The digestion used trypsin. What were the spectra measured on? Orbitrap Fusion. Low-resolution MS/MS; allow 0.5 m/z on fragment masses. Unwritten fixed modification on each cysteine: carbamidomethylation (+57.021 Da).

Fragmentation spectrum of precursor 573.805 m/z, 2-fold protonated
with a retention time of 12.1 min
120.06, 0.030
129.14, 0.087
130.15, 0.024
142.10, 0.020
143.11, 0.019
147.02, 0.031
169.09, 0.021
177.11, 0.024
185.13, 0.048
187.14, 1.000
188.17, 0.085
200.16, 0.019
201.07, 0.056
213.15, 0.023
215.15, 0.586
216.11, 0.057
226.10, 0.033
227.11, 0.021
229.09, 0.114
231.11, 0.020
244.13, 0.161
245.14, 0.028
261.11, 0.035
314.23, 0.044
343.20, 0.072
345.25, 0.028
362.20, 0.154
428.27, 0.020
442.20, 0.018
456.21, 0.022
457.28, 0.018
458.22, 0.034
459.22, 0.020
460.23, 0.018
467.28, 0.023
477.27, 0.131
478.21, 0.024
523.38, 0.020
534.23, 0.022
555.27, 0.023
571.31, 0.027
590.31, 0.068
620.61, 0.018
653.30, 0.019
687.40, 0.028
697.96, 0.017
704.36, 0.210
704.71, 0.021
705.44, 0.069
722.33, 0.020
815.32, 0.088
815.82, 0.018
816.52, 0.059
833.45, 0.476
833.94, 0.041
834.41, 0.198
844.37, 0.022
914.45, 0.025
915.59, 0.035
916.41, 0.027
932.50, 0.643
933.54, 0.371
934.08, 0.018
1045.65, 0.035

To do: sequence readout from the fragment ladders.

Precursor m/z = 573.805, charge = 2+, neutral mass = 1145.595 Da.

From a start of water plus a proton (19.018), the y ions read from the C-terminal end:
y1 147.02: +128.00 = K/Q
y2 261.11: +114.09 = N
y3 362.20: +101.09 = T
y4 477.27: +115.07 = D
y5 590.31: +113.04 = L/I
y6 704.36: +114.05 = N
y7 833.45: +129.09 = E
y8 932.50: +99.05 = V
y9 1045.65: +113.15 = L/I
Step from the final y ion to the whole peptide (MH+): 100.95 = T

Start at 1.007 (a proton) and follow the b series from the N-terminus:
b2 215.15: +214.14 = a gap that fits D + V, or L/I + T (order open)
b3 314.23: +99.08 = V

The peptide TLVENIDTNK is the match, with a theoretical mass of 1145.593 Da. The steps do not tell L from I or K from Q, so the letters chosen there are not shown by the ladders.

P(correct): 99%
Peak assignments: y1-H2O at 129.14, y1 at 147.02, a2 at 187.14, b2 at 215.15, y2-NH3 at 244.13, y2 at 261.11, b3 at 314.23, y3-NH3 at 345.25, y3 at 362.20, y4 at 477.27, y4 isotope at 478.21, y5 at 590.31, y6-NH3 at 687.40, y6 at 704.36, y7-H2O at 815.32, y7 at 833.45, y8-H2O at 914.45, y8 at 932.50, y8 isotope at 933.54, y9 at 1045.65